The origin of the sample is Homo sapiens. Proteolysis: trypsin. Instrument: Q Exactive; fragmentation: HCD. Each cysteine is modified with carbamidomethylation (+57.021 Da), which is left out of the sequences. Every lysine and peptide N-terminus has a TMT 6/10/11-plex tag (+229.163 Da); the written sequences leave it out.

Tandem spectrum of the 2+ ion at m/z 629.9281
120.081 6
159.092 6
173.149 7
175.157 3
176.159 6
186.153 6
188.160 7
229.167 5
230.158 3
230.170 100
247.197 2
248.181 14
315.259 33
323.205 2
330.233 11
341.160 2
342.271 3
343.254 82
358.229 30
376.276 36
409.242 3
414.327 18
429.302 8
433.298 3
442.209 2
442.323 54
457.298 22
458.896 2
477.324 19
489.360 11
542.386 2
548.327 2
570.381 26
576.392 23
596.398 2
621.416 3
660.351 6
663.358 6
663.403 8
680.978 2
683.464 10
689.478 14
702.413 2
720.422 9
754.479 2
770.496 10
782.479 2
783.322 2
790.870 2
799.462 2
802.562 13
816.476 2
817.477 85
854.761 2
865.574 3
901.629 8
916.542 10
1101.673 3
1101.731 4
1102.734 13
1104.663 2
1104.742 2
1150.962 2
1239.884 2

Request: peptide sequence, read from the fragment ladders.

Precursor m/z 629.9281 at 2+ works out to 1257.842 Da neutral mass.

y series from the C-terminal end, starting value H2O + H+ (19.018):
y1 376.276: +357.258 = K(+229.16)
y2 489.360: +113.084 = L/I
y3 576.392: +87.032 = S
y4 689.478: +113.086 = L/I
y5 802.562: +113.084 = L/I
y6 901.629: +99.067 = V
Delta mass, final y ion to intact peptide (MH+): 357.22 = Q with the terminal +229.16

b series, N-terminal end first, starting from the mass of a proton (1.007):
b1 358.229: +357.222 = Q with the terminal +229.16
b2 457.298: +99.069 = V
b3 570.381: +113.083 = L/I
b4 683.464: +113.083 = L/I
b5 770.496: +87.032 = S
Remaining mass between the last b ion and MH+ - H2O: 470.34 = a gap that may be K(+229.16) + L/I (this step gives no order)

It matches QVLLSLK, which is 1257.843 Da by calculation. The masses do not tell L from I, so that choice is not read from the ladders.

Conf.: 0.99
What each peak is:
- whole tag, 230.170
- a1, 330.233
- b1, 358.229
- y1, 376.276
- a2, 429.302
- b2, 457.298
- y2, 489.360
- a3, 542.386
- b3, 570.381
- y3, 576.392
- precursor-NH3^2+, 621.416
- b4, 683.464
- y4, 689.478
- b5, 770.496
- y5, 802.562
- b6-H2O, 865.574
- y6, 901.629